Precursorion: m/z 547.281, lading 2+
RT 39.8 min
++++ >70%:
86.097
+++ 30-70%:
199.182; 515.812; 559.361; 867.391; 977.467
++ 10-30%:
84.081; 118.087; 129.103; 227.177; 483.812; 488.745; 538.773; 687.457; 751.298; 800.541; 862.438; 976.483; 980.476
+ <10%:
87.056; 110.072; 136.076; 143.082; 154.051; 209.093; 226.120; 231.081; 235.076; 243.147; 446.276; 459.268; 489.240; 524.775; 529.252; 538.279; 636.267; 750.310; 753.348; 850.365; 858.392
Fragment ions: 118.09 y1 +V | 753.35 y6 | 867.39 y7 +N | 980.48 y8 +L | 227.18 b2 +IL | 862.44 b7 | 976.48 b8 +N | 488.75 b8(2+) | 850.37 y7-17 | 199.18 a2 | 538.28 precursor-18(2+) | 538.77 precursor-17(2+) | 243.15 internal NK | 84.08 imm. K-17 | 86.10 imm. L/I | 87.06 imm. N | 136.08 imm. Y
Call: ILNKYDDNV
Assignment confidence: confident, 99%
Mods: none
Intensity explained: 52%
Backbone bonds with an ion: 5 of 8
From protein: AH receptor-interacting protein (AIP, O00170)

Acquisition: Organism: Homo sapiens. Sample details: run type: fraction series; strain: SK-N-MC expressing HLA-A*02:01; material: cells; health: Ewing sarcoma; treatment: interferon gamma; dose: 100 IU/mL; time: 24 h; extract: HLA class I peptides (bb7.2 immunoprecipitation); fraction: 3. These are peptides measured without any protease digest. The instrument was Orbitrap Fusion, and the fragmentation method was HCD.